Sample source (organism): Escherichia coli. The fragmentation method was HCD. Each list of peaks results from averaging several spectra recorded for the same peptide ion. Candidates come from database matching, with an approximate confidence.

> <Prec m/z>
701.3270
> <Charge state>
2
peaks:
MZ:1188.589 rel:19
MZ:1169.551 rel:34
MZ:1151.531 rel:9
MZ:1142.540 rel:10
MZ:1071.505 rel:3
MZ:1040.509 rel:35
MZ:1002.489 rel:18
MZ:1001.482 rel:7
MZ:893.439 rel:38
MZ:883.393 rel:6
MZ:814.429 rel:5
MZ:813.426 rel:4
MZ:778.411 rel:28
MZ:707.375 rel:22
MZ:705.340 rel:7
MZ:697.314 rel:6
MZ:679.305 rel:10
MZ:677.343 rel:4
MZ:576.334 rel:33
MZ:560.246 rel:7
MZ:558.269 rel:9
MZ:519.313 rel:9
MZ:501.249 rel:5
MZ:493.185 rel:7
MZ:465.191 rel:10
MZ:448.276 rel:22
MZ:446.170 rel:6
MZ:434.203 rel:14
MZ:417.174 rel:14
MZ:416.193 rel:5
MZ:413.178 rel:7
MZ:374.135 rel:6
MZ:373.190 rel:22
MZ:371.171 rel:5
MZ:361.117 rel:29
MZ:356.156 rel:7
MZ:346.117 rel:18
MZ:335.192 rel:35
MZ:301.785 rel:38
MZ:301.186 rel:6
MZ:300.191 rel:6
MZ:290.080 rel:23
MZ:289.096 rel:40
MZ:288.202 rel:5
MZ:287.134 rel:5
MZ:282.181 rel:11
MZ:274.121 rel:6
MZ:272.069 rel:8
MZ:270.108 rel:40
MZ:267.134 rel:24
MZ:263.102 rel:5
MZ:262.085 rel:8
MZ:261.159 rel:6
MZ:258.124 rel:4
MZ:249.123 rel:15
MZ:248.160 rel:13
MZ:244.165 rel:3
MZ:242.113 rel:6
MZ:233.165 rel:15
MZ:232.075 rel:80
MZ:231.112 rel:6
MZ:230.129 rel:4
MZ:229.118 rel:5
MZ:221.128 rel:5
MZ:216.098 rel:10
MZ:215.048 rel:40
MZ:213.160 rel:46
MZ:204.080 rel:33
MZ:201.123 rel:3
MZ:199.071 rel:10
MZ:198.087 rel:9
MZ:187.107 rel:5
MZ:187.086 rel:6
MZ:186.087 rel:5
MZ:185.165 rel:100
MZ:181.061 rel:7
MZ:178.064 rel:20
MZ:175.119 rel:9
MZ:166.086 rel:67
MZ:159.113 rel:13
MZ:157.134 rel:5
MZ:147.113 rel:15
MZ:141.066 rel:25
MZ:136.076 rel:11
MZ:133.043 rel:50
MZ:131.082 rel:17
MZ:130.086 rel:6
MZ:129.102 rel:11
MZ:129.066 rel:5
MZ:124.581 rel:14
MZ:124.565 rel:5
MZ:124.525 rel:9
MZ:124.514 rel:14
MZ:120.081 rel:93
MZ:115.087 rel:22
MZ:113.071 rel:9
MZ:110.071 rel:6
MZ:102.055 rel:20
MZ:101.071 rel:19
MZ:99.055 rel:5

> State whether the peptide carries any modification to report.
Yes (carbamidomethylation on C3).

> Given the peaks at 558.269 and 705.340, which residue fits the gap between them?
The separation is 147.071, consistent with phenylalanine (F) at residue mass 147.068.

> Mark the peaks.
* 166.09 = y1
* 267.13 = y2
* 697.31 = y7
* 213.16 = b2
* 373.19 = b3
* 501.25 = b4
* 558.27 = b5
* 705.34 = b6
* 249.12 = y2-H2O
* 434.20 = y4-H2O
* 679.31 = y7-H2O
* 883.39 = y9-H2O
* 185.17 = a2
* 677.34 = a6
* 287.13 = internal QGT
* 346.12 = internal C(cam)QG
* 493.19 = internal C(cam)QGF
* 101.07 = imm Q
* 120.08 = imm F
* 133.04 = imm C(cam)

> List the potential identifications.
* VIC(cam)QGFTGSQGTF - 99%

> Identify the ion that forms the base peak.
Assignment for m/z 185.165: a2, i.e. the first 2 residues (VI), charge 1+, minus CO.

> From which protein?
Succinate--CoA ligase [ADP-forming] subunit alpha (sucD, P0AGE9), residues 11 to 23.